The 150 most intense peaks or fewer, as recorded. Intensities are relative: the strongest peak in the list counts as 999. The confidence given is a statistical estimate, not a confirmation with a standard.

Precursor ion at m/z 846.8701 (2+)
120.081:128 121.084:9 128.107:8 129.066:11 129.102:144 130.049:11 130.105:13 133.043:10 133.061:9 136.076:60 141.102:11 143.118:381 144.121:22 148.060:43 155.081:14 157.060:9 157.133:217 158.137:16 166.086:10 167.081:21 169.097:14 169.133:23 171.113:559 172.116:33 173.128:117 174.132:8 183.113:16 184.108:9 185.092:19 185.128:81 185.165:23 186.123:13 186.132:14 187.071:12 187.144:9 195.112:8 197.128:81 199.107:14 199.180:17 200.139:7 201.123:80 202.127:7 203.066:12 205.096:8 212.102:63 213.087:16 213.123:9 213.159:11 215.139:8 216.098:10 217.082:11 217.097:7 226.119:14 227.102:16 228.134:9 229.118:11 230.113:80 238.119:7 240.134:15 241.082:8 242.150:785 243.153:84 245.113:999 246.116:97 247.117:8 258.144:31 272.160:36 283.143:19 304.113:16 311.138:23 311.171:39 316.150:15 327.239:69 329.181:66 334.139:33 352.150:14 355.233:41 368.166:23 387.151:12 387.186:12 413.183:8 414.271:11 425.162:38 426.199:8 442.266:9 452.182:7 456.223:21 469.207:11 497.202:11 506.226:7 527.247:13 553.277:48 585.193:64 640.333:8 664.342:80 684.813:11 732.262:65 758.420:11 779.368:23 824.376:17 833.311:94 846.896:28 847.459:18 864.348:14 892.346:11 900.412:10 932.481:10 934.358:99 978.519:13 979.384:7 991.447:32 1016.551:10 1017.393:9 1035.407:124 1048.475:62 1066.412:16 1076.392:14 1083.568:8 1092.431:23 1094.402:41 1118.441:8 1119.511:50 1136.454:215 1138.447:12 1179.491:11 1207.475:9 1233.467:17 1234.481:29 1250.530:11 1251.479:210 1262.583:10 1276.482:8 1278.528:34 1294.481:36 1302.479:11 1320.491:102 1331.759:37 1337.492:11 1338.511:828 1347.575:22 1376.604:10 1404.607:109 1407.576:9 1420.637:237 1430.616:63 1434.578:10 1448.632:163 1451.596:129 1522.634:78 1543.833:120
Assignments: none
Top hit: no confident match

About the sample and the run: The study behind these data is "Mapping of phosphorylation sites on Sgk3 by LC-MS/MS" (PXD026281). Taxon: Homo sapiens. The peptides come from proteins digested with Glu-C. Instrument used: Q Exactive. Fragments with a clear isotope pattern were recalculated as singly charged ions.